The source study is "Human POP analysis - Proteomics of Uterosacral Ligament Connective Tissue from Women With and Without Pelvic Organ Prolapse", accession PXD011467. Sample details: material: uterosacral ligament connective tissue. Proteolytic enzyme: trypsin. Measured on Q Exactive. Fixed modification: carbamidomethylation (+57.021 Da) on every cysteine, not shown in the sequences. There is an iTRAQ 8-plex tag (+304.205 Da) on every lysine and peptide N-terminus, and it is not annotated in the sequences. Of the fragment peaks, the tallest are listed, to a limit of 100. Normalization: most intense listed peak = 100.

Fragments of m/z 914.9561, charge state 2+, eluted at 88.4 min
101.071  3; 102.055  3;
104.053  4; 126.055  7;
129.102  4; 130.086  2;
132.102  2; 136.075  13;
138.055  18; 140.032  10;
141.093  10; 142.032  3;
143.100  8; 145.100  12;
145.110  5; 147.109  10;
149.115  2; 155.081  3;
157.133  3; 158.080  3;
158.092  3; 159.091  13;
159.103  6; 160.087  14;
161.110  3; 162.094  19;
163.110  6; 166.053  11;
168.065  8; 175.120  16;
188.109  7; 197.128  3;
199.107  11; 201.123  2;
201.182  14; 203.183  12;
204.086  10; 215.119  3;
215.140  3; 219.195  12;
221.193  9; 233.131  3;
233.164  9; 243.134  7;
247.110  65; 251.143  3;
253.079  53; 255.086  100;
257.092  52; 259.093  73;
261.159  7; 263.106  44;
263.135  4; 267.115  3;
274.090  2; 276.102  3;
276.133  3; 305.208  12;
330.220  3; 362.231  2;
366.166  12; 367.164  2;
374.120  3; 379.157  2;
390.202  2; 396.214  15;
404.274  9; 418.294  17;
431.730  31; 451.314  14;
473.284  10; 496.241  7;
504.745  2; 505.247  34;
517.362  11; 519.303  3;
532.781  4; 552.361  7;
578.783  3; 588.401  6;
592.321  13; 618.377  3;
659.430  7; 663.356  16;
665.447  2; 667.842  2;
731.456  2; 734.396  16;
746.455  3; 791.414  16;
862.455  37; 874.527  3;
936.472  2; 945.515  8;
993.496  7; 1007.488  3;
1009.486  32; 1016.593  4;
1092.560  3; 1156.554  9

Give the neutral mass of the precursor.
Neutral mass: 1827.898 Da; formula: (m/z − 1.00728) × 2.

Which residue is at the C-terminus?
Methionine (M)

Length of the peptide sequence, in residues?
Peptide length = 15 residues.

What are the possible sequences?
GTEAAGAM(+15.99)FLEAIPM (99%)

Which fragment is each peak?
- y2, 247.110
- b1, 362.231
- b3, 592.321
- b4, 663.356
- b5, 734.396
- b6, 791.414
- b7, 862.455
- b8, 1009.486
- b9, 1156.554
- b9-CH4SO, 1092.560
- imm. E, 102.055
- imm. M, 104.053
- tag ion, 305.208

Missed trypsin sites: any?
The peptide contains none.

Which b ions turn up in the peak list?
b1, b3, b4, b5, b6, b7, b8 and b9.

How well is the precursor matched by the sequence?
Against the calculated m/z of 914.9600, the error is -4.2 ppm.